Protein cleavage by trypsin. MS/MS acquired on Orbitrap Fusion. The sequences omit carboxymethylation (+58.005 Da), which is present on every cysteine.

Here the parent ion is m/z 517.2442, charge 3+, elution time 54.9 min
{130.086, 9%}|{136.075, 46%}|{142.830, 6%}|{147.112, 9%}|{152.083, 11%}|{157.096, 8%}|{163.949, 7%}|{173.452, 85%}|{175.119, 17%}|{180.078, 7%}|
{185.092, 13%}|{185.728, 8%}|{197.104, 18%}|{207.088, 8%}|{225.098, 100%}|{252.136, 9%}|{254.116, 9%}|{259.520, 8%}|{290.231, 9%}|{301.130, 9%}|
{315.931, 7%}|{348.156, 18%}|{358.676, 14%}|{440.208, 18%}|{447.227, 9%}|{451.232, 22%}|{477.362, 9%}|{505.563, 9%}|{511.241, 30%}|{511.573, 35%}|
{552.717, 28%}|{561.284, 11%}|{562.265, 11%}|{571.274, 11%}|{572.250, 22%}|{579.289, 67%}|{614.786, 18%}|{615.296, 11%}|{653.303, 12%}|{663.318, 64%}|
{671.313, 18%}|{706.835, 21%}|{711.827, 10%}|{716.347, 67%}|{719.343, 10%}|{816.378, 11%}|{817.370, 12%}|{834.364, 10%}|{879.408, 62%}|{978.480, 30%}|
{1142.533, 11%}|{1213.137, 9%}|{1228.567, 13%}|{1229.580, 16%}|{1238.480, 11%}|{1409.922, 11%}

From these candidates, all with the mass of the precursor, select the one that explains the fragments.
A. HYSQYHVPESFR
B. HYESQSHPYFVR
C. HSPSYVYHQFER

Answer C: HSPSYVYHQFER.

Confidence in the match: 99%
Marked peaks:
136.075 → imm. Y
157.096 → int. SP-CO
175.119 → y1
185.092 → int. SP
197.104 → a2
207.088 → b2-H2O
225.098 → b2
301.130 → int. YH
348.156 → int. PSY
358.676 → y5^2+
440.208 → y6^2+
447.227 → int. PSYV
451.232 → y3
511.241 → p-H2O^3+
511.573 → p-NH3^3+
561.284 → y4-H2O
562.265 → y4-NH3
571.274 → y8^2+
572.250 → b5
579.289 → y4
614.786 → y9^2+
653.303 → b6-H2O
663.318 → y10^2+
671.313 → b6
706.835 → y11^2+
716.347 → y5
879.408 → y6
978.480 → y7
1228.567 → y9
1229.580 → y9 13C